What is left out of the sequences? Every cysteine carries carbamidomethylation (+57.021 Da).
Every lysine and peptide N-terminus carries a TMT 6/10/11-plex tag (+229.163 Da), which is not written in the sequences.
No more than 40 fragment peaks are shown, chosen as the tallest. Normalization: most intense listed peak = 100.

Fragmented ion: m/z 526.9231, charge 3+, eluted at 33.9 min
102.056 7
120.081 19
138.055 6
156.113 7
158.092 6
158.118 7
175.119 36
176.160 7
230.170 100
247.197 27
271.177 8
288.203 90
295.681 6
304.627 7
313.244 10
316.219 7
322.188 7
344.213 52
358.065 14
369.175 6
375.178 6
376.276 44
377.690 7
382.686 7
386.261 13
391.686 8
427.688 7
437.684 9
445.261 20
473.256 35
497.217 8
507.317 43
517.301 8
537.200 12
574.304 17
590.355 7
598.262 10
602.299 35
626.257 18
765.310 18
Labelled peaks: 376.276 -> y1 | 507.317 -> y2 | 344.213 -> b1 | 473.256 -> b2 | 626.257 -> b3 | 590.355 -> y3-64 | 316.219 -> a1 | 445.261 -> a2 | 598.262 -> a3 | 102.056 -> imm. E | 230.170 -> intact tag
First choice: NEELDAM(+15.99)MK, carrying an aluminium ion in place of three protons (+23.958 Da) at an undetermined site
How sure: 0.90
Not ruled out: none
Neutral mass: 1577.747 Da

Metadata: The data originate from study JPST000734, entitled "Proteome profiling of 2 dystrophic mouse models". Taxonomy: Mus musculus. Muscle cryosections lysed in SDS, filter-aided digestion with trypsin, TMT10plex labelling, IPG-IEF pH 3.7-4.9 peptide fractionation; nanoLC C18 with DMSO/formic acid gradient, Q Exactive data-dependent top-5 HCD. Sample conditions: strain: C57BL/6 background; material: tibialis anterior muscle; health: mixed: healthy and Duchenne muscular dystrophy models; multiplexed genotypes: wild type, mdx, mdx52 (3 mice each); fraction: IEF fraction 24. Digestion of the proteins employed trypsin. How were the spectra acquired? On Q Exactive, using HCD.